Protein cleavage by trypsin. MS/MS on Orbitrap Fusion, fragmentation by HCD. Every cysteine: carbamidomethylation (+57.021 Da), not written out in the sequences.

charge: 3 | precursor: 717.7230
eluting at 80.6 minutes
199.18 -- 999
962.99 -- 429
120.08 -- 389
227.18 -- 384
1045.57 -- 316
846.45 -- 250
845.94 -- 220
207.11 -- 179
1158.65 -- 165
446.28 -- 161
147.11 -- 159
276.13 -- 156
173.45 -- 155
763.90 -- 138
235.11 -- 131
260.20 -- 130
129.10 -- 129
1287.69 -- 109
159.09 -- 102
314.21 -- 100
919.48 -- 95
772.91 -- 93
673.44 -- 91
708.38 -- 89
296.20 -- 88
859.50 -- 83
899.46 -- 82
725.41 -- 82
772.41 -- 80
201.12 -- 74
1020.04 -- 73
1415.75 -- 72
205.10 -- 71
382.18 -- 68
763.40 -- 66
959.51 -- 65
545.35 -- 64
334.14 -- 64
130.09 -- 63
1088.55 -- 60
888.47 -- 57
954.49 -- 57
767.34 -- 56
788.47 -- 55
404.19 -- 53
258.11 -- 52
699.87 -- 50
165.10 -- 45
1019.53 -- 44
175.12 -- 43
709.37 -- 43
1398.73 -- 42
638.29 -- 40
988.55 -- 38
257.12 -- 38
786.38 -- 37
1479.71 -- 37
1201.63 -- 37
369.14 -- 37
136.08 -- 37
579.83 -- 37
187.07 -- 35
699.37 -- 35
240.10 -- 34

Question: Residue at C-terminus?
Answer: Lysine (K)

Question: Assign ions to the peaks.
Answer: {"199.18": "a(2)", "962.99": "y(16)++", "120.08": "immonium F", "227.18": "b(2)", "1045.57": "y(9)", "846.45": "b(7)-H2O", "845.94": "y(14)++", "207.11": "int SF-CO", "1158.65": "y(10)", "446.28": "y(3)", "147.11": "y(1)", "276.13": "int FQ", "763.90": "y(13)-NH3++", "235.11": "int SF", "260.20": "y(2)", "129.10": "y(1)-H2O", "1287.69": "y(11)", "159.09": "immonium W", "314.21": "b(3)", "919.48": "y(15)++", "772.91": "y(13)++ M+1", "673.44": "y(5)", "708.38": "y(12)++", "296.20": "b(3)-H2O", "859.50": "y(7)", "772.41": "y(13)++", "201.12": "int LS", "1020.04": "y(17)++ M+1", "1415.75": "y(12)", "382.18": "int SFF", "763.40": "y(13)-H2O++", "545.35": "y(4)", "130.09": "y(1)-NH3", "954.49": "y(16)-NH3++", "788.47": "y(6)", "404.19": "int FQQ", "258.11": "int QE", "699.87": "y(12)-NH3++", "1019.53": "y(17)++", "1398.73": "y(12)-NH3", "988.55": "y(8)", "257.12": "int QQ", "579.83": "y(10)++", "187.07": "int GE", "699.37": "y(12)-H2O++", "240.10": "int QE-H2O"}

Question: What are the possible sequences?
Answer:
#1 LLSFFQQELGEADKVWIK (confidence 99%)
Probable second peptide in the scan: FGEMEVWALEAYGAAHTLR [z=3] - y(1) 175.12, b(2) 205.10, b(3) 334.14, y(7) 725.41, y(8) 888.47, y(9) 959.51, y(10) 1088.55, y(11) 1201.63